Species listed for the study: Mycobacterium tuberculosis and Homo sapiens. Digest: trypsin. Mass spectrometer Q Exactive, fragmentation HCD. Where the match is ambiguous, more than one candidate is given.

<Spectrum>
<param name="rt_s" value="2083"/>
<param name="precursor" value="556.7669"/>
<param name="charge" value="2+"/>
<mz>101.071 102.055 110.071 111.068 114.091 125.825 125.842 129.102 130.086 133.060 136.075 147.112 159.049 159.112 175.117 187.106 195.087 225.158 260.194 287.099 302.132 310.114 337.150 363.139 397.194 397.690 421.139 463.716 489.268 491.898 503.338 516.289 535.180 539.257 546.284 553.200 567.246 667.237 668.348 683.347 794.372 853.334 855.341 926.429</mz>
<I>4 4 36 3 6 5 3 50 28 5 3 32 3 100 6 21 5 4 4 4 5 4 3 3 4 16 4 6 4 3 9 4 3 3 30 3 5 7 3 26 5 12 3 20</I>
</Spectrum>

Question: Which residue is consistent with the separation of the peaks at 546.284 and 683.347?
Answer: For a gap of 137.063, the match is histidine (H), with residue mass 137.059.

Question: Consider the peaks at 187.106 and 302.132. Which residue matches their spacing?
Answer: Spacing 115.026 -> aspartate (D), residue mass 115.027.

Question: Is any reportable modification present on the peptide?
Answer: Nope.

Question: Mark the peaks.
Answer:
- 147.11: y1 +K
- 260.19: y2 +L
- 489.27: y4 +DN
- 546.28: y5 +G
- 683.35: y6 +H
- 926.43: y8 +DQ
- 463.72: y8²⁺
- 187.11: b2 +SV
- 302.13: b3 +D
- 567.25: b5 +QH
- 853.33: b8 +GDN
- 129.10: y1-H2O
- 130.09: y1-NH3
- 794.37: y7-NH3
- 397.19: y7-H2O²⁺
- 397.69: y7-NH3²⁺
- 159.11: a2
- 539.26: a5
- 195.09: int HG
- 287.10: int GDN
- 310.11: int HGD
- 101.07: imm Q
- 110.07: imm H

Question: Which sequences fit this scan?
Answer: SVDQHGDNLK (prob. 0.99)

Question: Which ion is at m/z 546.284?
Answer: The peak at m/z 546.284 is assigned to y5, which represents the last 5 residues (GDNLK), charge 1+.